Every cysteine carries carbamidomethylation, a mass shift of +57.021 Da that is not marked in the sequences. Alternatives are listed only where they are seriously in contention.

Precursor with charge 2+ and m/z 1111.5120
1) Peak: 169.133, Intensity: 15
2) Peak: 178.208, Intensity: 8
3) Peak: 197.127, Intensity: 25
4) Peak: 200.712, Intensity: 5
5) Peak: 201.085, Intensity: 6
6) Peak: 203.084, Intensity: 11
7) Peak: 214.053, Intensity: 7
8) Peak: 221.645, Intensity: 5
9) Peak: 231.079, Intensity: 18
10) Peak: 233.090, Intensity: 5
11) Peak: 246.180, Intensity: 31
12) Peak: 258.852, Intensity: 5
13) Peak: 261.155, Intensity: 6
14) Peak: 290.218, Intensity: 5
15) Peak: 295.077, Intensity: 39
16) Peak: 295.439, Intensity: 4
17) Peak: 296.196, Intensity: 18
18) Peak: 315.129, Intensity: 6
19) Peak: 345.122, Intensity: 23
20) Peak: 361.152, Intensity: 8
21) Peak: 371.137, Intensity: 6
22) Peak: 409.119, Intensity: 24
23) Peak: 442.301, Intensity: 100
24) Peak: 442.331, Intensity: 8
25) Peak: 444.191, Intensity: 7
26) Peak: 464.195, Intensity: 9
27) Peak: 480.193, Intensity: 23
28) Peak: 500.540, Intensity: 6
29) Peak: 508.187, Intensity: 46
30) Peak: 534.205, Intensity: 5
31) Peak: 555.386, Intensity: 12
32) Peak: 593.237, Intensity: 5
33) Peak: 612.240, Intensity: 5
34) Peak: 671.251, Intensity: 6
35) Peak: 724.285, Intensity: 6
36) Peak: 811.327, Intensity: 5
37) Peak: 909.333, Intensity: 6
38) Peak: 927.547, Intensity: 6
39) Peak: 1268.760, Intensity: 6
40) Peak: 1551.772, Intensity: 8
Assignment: M(ox)M(ox)NVYADFAENFMAIPVVK
Match probability: 0.90
Molecular formula: C100H152N22O29S3 | Theoretical neutral mass: 2221.0258 Da | Explained intensity: 79% | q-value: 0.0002 | Protein match: Proline--tRNA ligase (proS, A5FA31) | Residues: 191-209 | Organism: Flavobacterium johnsoniae | Order not shown by the fragments: A6-A14, P16-V17, V18-K19
Ions assigned: 169.133 [PV-CO internal]; 197.127 [PV internal]; 201.085 [AE internal]; 203.084 [MA internal]; 231.079 [b2-CH4SO]; 246.180 [y2]; 295.077 [b2]; 296.196 [PVV internal]; 315.129 [AEN internal]; 345.122 [b3-CH4SO]; 361.152 [M(ox)NV internal]; 409.119 [b3]; 442.301 [y4]; 444.191 [b4-CH4SO]; 464.195 [NFMA internal]; 480.193 [a4]; 508.187 [b4]; 555.386 [y5]; 671.251 [b5]; 1551.772 [y14]

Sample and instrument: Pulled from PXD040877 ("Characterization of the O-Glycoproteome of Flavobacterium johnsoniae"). Sample source (organism): Flavobacterium johnsoniae UW101. Recorded for this sample: strain: UW101; material: soluble fraction; extract: SDS-PAGE gel bands, trypsin digest. Protein digestion was performed with trypsin. The measurements were made on Orbitrap Fusion Lumos.